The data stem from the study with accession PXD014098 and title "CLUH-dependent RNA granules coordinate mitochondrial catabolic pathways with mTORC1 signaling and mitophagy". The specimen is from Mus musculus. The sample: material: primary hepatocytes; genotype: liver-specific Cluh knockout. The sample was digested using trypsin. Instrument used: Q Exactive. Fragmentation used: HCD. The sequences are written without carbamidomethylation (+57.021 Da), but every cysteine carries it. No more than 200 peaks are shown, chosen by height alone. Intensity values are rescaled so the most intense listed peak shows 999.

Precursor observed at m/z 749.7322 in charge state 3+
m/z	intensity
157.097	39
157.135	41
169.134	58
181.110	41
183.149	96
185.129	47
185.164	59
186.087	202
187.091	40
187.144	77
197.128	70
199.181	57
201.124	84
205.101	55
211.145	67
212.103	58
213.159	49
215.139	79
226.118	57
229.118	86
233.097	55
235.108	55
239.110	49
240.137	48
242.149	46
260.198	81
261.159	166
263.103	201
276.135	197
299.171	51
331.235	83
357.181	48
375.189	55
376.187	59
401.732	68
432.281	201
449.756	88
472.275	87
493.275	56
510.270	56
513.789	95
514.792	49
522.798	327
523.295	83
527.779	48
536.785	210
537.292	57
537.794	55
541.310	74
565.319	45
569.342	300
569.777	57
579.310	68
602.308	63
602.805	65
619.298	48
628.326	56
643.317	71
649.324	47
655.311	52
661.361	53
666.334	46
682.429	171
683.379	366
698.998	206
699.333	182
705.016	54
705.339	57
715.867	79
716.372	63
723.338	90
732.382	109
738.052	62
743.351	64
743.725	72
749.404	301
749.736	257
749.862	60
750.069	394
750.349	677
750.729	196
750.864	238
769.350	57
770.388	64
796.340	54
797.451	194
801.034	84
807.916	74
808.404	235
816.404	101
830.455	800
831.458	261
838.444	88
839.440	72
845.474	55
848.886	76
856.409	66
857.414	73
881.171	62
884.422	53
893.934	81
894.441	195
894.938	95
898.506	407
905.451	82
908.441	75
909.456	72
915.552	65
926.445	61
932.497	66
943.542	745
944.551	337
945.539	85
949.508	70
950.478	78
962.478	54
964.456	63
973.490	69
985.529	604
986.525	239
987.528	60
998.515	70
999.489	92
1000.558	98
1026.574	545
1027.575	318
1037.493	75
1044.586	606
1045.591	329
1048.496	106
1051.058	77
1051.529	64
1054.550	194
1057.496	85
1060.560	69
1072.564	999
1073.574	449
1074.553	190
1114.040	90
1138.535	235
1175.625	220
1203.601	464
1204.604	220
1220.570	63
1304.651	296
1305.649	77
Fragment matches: 1072.564 is y10; 830.455 is b8; 943.542 is b9; 1044.586 is b10; 985.529 is y9; 1026.574 is b10-H2O; 1203.601 is y11; 1073.574 is y10 isotope; 898.506 is y8; 750.069 is precursor^3+ isotope; 683.379 is b7; 944.551 is b9 isotope; 1045.591 is b10 isotope; 522.798 is b10^2+; 1027.575 is b10-H2O isotope; 569.342 is y5; 1304.651 is y12; 831.458 is b8 isotope; 749.736 is precursor^3+; 986.525 is y9 isotope; 1175.625 is b11; 1204.604 is y11 isotope; 536.785 is y10^2+; 263.103 is internal DF; 432.281 is y4; 797.451 is y7; 1054.550 is y10-H2O; 682.429 is y6; 261.159 is internal FL; 513.789 is b10-H2O^2+; 449.756 is y8^2+; 472.275 is b9^2+; 229.118 is internal LD; 201.124 is internal LD-CO; 331.235 is y3; 523.295 is b10^2+ isotope; 260.198 is y2; 215.139 is internal LT; 950.478 is b18-NH3^2+; 1051.058 is b20^2+; 187.144 is internal LT-CO; 1305.649 is y12 isotope; 908.441 is b17^2+; 743.725 is precursor-H2O^3+; 197.128 is internal LT-H2O; 579.310 is b11-H2O^2+; 602.805 is y11^2+ isotope; 602.308 is y11^2+; 987.528 is y9 2nd isotope; 376.187 is internal LDF; 537.292 is y10^2+ isotope; 493.275 is y9^2+; 235.108 is internal DF-CO; 537.794 is y10^2+ 2nd isotope; 205.101 is internal TM-CO; 233.097 is internal TM; 299.171 is b4; 527.779 is y10-H2O^2+; 185.129 is internal AL; 242.149 is internal AAV; 666.334 is b13-H2O^2+; 157.135 is internal AL-CO
ID: GAAVRLDFLTMSSTDLHTALK - confident, 99%
Elemental formula: C98H163N27O31S
Precursor error: +0.8 ppm
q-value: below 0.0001
Protein: UDP-glucuronosyltransferase (Ugt2b34, Q8K154)
Neutral mass: 2246.175 Da
Residues whose order the peaks leave open: G1-V4, R5-D7